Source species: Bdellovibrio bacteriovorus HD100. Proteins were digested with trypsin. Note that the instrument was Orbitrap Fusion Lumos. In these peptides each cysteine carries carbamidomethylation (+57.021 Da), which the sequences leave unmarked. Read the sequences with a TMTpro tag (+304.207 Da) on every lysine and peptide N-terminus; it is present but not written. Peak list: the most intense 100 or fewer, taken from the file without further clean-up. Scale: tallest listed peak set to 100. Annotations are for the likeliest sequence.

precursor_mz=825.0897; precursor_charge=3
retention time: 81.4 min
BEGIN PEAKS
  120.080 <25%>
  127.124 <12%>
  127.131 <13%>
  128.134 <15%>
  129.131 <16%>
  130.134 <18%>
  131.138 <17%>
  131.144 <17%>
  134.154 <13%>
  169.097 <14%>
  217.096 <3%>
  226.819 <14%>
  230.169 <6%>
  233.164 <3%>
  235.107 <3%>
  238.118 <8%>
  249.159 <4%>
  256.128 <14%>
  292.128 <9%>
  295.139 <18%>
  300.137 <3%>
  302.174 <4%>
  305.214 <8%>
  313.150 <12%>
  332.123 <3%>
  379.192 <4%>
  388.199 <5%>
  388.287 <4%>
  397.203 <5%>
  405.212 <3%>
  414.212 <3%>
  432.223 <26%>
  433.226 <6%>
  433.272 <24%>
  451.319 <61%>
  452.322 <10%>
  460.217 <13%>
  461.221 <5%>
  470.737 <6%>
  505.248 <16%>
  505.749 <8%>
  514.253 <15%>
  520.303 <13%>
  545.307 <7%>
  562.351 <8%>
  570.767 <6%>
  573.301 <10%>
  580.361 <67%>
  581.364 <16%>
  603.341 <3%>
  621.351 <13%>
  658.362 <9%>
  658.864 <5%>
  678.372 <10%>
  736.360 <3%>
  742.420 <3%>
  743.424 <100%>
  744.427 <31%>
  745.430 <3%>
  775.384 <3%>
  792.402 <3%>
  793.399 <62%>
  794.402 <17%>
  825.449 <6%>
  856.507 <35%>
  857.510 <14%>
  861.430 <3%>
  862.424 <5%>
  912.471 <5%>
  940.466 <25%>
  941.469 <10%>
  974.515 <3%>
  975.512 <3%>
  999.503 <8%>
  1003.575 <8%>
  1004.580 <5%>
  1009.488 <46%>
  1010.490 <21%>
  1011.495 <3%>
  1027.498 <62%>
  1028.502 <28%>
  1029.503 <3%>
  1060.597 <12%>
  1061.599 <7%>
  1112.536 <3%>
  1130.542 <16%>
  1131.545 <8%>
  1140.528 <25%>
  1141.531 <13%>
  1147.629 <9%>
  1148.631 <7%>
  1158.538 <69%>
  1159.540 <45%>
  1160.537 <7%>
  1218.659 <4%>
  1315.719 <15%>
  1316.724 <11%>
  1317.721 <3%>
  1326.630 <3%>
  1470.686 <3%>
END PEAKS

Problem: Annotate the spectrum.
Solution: y1 (451.319), y2 (580.361), y3 (743.424), y4 (856.507), y5 (1003.575), y6 (1060.597), y7 (1147.629), y8 (1218.659), y9 (1315.719), y9++ (658.362), b1 (433.272), b2 (520.303), b3 (621.351), b4 (678.372), b5 (793.399), b6 (940.466), b7 (1027.498), b8 (1158.538), b10 (1326.630), b12 (1470.686), y2-H2O (562.351), b3-H2O (603.341), b5-H2O (775.384), b7-H2O (1009.488), b8-H2O (1140.528), a6 (912.471), a7 (999.503), a8 (1130.542), int(PA) (169.097), int(FS-H2O) (217.096), int(FS) (235.107), int(PAS-H2O) (238.118), int(PAS) (256.128), int(SGF) (292.128), int(MPA) (300.137), int(PASG) (313.150), int(SGFL) (405.212), int(PASGF) (460.217), int(PASGFL) (573.301), Imm-F (120.080), cleaved tag (305.214), tag reporter (127.124), tag reporter (127.131), tag reporter (128.134), tag reporter (129.131), tag reporter (130.134), tag reporter (131.138), tag reporter (131.144), tag reporter (134.154), y1 isotope (452.322), int(PASGF) isotope (461.221), y2 isotope (581.364), y9++ isotope (658.864), y3 isotope (744.427), y3 2nd isotope (745.430), b5 isotope (794.402), y4 isotope (857.510), b6 isotope (941.469), y5 isotope (1004.580), b7-H2O isotope (1010.490), b7-H2O 2nd isotope (1011.495), b7 isotope (1028.502), b7 2nd isotope (1029.503), y6 isotope (1061.599), a8 isotope (1131.545), b8-H2O isotope (1141.531), y7 isotope (1148.631), b8 isotope (1159.540), b8 2nd isotope (1160.537), y9 isotope (1316.724), y9 2nd isotope (1317.721)

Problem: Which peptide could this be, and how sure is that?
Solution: QSTGDFSMPASGFLYEK
Certainty: firm, 99%

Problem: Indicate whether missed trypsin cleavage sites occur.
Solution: Zero.